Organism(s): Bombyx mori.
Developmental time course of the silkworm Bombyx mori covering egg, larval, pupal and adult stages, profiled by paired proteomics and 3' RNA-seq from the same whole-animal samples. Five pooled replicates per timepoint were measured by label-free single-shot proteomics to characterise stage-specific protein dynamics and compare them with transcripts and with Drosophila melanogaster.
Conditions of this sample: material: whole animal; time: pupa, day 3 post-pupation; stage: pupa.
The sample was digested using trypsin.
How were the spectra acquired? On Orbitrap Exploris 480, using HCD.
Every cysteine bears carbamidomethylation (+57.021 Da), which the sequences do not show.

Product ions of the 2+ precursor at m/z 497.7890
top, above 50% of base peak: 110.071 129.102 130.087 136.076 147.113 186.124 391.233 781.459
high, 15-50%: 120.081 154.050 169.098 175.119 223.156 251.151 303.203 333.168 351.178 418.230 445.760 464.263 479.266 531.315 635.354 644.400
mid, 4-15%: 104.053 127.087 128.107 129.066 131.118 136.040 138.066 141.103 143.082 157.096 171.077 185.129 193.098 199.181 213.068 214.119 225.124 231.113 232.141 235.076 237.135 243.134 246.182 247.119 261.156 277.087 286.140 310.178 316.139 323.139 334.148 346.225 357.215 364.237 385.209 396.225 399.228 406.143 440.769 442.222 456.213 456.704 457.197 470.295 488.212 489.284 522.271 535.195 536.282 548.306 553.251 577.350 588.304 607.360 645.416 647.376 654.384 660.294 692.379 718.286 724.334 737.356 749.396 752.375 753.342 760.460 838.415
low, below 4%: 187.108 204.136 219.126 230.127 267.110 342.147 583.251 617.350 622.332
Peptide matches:
- NVHIIDGVK, 0.99
Theoretical neutral mass: 993.5607 Da
Mass error: +2.7 ppm
Backbone bonds with an ion: 8 of 8
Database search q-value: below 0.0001
Measured neutral mass: 993.563 Da
Order taken from the database: none
Fragment ions: 110.071 (imm H); 129.102 (y1-H2O); 130.087 (y1-NH3); 147.113 (y1); 157.096 (internal GV); 186.124 (a2); 214.119 (b2); 223.156 (internal HI-CO); 237.135 (internal VH); 246.182 (y2); 251.151 (internal HI); 286.140 (internal IDG); 303.203 (y3); 333.168 (b3-H2O); 351.178 (b3); 364.237 (internal HII); 385.209 (internal IDGV); 391.233 (y7++); 399.228 (internal IIDG); 418.230 (y4); 440.769 (y8++); 464.263 (b4); 479.266 (internal HIID); 531.315 (y5); 577.350 (b5); 644.400 (y6); 692.379 (b6); 749.396 (b7); 781.459 (y7)